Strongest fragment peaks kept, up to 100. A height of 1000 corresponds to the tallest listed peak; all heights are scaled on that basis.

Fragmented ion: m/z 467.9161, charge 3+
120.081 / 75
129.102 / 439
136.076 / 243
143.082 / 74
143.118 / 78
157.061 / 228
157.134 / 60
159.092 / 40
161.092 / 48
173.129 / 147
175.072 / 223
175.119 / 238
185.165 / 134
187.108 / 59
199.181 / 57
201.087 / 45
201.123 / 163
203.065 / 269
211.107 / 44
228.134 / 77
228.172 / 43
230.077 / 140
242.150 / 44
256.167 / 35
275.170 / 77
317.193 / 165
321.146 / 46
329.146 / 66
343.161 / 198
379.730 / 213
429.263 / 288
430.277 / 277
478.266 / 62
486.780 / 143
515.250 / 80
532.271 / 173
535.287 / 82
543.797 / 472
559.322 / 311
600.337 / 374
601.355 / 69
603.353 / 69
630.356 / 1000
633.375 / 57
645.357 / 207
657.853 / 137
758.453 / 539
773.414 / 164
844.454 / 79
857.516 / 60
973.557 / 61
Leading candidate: SDLNDVKAELAAR, secure, 99%
Elemental formula: C58H100N18O22
Calculated monoisotopic mass: 1400.7260 Da
Precursor mass error: +0.4 ppm
Backbone bonds with an ion: 11 of 12
Residues the ladder does not order: none
Peak labels: 143.082 -> internal-AA; 175.072 -> a2; 175.119 -> y1; 201.087 -> internal-AE; 203.065 -> b2; 228.134 -> internal-LN; 228.172 -> internal-VK; 230.077 -> internal-ND; 256.167 -> internal-LAA; 317.193 -> y3; 329.146 -> internal-NDV; 343.161 -> internal-DLN; 379.730 -> y7^2+; 429.263 -> y8^2+; 430.277 -> y4; 478.266 -> y9-NH3^2+; 486.780 -> y9^2+; 535.287 -> y10-NH3^2+; 543.797 -> y10^2+; 559.322 -> y5; 600.337 -> y11^2+; 630.356 -> y6; 657.853 -> y12^2+; 758.453 -> y7; 857.516 -> y8

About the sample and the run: The protein sample was treated with trypsin for digestion. Instrument and fragmentation method: Q Exactive, HCD.